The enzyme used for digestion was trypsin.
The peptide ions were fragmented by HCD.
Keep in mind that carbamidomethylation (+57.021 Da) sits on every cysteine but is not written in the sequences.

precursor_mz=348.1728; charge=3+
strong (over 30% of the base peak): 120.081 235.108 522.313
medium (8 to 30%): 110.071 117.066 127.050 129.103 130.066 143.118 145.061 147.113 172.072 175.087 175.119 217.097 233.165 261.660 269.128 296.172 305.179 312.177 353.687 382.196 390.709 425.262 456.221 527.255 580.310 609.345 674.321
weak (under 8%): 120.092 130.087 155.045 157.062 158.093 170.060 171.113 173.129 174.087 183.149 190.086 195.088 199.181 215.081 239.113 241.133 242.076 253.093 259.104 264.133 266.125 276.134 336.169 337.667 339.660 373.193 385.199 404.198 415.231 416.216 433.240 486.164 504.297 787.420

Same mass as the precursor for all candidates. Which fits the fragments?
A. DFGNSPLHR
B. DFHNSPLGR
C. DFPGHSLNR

Choice A, DFGNSPLHR. Matches (b and y ions) = 8 for A, 2 for B and 2 for C.

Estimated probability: 99%
Matched peaks: 110.071 -> imm H; 120.081 -> imm F; 158.093 -> y1-NH3; 172.072 -> internal GN; 175.119 -> y1; 235.108 -> a2; 259.104 -> internal GNS; 261.660 -> y4++; 296.172 -> y5-H2O++; 305.179 -> y5++; 312.177 -> y2; 353.687 -> y6-NH3++; 382.196 -> y7-NH3++; 390.709 -> y7++; 425.262 -> y3; 522.313 -> y4; 609.345 -> y5